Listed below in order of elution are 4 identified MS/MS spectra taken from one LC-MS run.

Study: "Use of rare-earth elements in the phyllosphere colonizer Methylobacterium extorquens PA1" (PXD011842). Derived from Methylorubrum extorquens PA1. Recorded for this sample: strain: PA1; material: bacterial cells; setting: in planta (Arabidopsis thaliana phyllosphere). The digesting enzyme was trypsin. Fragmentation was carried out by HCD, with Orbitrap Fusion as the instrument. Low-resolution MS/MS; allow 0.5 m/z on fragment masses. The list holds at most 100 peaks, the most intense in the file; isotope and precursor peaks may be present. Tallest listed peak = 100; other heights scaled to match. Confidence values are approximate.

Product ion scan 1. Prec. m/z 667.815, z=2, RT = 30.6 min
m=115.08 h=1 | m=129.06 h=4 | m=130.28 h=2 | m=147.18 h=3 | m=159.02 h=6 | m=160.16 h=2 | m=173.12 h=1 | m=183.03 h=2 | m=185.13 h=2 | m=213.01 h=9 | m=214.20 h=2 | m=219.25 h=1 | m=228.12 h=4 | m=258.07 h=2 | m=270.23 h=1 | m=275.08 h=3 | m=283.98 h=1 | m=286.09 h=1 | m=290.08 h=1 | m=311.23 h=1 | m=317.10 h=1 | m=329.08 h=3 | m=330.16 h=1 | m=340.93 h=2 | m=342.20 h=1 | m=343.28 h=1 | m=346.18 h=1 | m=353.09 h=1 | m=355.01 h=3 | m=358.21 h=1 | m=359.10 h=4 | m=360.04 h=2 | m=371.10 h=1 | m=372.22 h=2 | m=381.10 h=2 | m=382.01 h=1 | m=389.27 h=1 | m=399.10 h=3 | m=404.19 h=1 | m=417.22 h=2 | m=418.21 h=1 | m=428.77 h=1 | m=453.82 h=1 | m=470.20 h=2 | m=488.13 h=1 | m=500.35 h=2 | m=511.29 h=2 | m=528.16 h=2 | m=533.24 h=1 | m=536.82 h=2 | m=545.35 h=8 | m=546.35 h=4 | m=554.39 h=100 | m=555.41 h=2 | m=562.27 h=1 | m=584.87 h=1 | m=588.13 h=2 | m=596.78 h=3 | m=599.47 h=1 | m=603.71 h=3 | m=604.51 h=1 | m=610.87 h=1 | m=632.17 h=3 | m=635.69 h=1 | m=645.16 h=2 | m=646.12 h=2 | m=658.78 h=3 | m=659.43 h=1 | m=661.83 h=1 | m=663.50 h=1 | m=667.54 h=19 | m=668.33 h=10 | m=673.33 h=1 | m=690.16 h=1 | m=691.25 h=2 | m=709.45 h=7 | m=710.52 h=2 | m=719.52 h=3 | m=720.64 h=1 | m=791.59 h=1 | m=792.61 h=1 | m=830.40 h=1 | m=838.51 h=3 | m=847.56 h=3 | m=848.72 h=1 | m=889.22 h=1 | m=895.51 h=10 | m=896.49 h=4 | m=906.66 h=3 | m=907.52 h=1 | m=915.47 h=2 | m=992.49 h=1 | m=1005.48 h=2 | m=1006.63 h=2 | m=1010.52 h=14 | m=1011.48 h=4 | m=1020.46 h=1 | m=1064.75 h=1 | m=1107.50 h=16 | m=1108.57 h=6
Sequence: AGVPDGEYEAAGAK
Estimated probability: 99%
Peak annotations: y1 (147.18), y5 (417.22), y6 (546.35), y7 (709.45), y8 (838.51), y9 (895.51), y10 (1010.52), y11 (1107.50), y11 2+ (554.39), b3 (228.12), y11-H2O 2+ (545.35), y7 isotope (710.52), y9 isotope (896.49), y10 isotope (1011.48), y11 isotope (1108.57)

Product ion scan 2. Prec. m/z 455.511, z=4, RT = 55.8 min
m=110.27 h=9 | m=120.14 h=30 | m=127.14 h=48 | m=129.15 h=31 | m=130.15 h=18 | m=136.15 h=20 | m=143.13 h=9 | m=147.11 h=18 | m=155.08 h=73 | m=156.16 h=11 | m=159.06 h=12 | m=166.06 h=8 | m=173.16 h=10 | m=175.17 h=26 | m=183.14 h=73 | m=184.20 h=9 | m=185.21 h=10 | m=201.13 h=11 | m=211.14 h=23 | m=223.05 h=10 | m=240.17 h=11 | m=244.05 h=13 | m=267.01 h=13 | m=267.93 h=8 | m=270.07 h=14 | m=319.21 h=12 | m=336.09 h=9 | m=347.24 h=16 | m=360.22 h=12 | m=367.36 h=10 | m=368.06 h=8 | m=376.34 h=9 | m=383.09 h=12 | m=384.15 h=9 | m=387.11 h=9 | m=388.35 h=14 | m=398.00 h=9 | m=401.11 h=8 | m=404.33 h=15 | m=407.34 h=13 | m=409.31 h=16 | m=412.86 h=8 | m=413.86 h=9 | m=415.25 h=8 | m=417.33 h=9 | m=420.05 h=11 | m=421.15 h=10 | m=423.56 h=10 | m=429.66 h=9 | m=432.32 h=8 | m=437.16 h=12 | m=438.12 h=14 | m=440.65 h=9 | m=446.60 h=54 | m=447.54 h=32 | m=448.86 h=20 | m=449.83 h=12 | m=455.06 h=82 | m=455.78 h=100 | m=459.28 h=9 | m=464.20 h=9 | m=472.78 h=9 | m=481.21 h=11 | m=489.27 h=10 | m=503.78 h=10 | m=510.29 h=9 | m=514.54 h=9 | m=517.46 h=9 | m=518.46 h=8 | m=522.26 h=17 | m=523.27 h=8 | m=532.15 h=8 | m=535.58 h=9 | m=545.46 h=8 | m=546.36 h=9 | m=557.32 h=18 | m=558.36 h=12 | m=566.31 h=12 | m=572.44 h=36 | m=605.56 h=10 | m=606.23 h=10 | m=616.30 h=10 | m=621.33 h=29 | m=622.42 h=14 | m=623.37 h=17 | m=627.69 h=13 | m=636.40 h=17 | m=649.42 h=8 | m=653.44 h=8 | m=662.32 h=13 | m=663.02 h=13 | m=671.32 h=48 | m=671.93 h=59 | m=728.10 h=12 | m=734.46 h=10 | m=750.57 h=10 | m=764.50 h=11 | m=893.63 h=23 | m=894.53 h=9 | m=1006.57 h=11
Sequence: GPIPLPTHIEKFTVNR
Estimated probability: 99%
Peak annotations: y1 (175.17), y3 (388.35), y4 (489.27), y5 (636.40), y6 (764.50), y7 (893.63), y8 (1006.57), y8 2+ (503.78), y9 2+ (572.44), y11 2+ (671.32), y12 2+ (728.10), b2 (155.08), b8 2+ (407.34), b4-H2O (347.24), a2 (127.14), immonium H (110.27), immonium F (120.14), y7 isotope (894.53)

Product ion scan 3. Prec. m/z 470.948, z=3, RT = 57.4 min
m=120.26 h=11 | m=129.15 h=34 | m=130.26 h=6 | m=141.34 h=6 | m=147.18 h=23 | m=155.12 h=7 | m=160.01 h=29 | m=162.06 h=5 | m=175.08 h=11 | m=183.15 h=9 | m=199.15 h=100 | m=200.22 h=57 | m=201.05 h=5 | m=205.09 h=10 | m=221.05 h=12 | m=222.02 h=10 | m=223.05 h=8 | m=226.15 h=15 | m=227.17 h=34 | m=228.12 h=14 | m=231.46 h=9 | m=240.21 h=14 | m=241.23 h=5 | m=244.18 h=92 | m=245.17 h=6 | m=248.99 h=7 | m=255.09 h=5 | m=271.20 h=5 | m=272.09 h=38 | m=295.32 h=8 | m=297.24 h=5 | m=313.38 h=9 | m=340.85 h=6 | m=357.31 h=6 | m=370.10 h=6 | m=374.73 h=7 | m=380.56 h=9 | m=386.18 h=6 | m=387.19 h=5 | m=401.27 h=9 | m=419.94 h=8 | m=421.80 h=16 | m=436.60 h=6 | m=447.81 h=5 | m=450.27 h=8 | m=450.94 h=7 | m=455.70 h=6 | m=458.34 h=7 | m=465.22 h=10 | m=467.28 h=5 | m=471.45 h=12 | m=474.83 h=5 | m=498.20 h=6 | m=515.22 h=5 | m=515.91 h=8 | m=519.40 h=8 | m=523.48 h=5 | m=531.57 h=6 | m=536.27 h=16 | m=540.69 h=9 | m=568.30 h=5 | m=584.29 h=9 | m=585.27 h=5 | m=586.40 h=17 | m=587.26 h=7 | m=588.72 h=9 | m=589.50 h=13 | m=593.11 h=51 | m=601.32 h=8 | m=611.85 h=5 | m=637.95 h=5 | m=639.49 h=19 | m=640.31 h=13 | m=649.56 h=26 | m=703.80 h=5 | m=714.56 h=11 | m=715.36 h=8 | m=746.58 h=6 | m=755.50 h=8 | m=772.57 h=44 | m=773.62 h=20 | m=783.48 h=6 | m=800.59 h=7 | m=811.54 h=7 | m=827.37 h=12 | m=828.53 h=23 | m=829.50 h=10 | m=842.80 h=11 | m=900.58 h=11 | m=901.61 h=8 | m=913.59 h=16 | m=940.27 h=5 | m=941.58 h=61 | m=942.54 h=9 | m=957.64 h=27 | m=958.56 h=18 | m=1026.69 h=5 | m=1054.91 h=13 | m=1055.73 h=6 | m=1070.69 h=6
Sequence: IINIDTDRIIPK
Estimated probability: 99%
Peak annotations: y1 (147.18), y2 (244.18), y3 (357.31), y7 2+ (421.80), y8 (957.64), y9 (1070.69), y10 2+ (593.11), y11 2+ (649.56), b2 (227.17), b8 (941.58), y1-H2O (129.15), a2 (199.15), a3 (313.38), p-H2O 3+ (465.22), b8 isotope (942.54), y8 isotope (958.56)

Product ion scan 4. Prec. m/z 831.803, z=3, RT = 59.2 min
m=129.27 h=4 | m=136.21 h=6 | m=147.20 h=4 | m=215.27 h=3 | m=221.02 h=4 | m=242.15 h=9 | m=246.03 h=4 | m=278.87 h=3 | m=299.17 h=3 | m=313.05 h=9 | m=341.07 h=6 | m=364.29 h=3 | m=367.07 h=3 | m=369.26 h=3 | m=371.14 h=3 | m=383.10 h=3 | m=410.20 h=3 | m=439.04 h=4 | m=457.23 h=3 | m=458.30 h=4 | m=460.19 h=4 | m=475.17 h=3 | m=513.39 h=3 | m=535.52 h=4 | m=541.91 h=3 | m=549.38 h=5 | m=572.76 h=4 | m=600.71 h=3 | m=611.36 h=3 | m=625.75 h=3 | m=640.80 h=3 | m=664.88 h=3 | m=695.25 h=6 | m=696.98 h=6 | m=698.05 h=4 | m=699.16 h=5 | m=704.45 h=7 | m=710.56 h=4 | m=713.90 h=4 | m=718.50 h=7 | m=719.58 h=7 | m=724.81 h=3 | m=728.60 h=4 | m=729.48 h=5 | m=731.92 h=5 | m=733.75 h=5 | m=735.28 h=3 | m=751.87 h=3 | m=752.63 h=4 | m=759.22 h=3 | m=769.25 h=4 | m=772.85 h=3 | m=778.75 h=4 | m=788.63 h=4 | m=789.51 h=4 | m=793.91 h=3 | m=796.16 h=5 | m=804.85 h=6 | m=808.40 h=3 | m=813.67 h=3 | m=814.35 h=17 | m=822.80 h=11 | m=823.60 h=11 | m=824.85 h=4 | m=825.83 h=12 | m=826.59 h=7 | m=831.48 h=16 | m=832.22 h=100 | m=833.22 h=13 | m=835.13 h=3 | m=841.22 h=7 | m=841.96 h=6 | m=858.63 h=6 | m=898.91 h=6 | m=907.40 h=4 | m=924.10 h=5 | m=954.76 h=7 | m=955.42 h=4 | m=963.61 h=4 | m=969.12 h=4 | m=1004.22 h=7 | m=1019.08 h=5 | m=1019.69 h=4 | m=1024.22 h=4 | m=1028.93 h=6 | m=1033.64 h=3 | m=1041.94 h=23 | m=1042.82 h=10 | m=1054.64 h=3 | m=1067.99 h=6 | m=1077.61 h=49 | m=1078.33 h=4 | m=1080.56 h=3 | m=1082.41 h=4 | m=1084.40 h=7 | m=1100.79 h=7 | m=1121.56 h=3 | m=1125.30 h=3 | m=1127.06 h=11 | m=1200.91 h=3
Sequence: GALVAGVDEKGPAKTAGLEVGDVIVK
Estimated probability: 99%
Peak annotations: y1 (147.20), y2 (246.03), y4 (458.30), y7 (729.48), y8 (858.63), y13 2+ (664.88), y17 2+ (841.96), y19 2+ (963.61), y21 2+ (1041.94), y22 3+ (718.50), y23 2+ (1127.06), b3 (242.15), b4 (341.07), b16 2+ (733.75), p-H2O 3+ (825.83)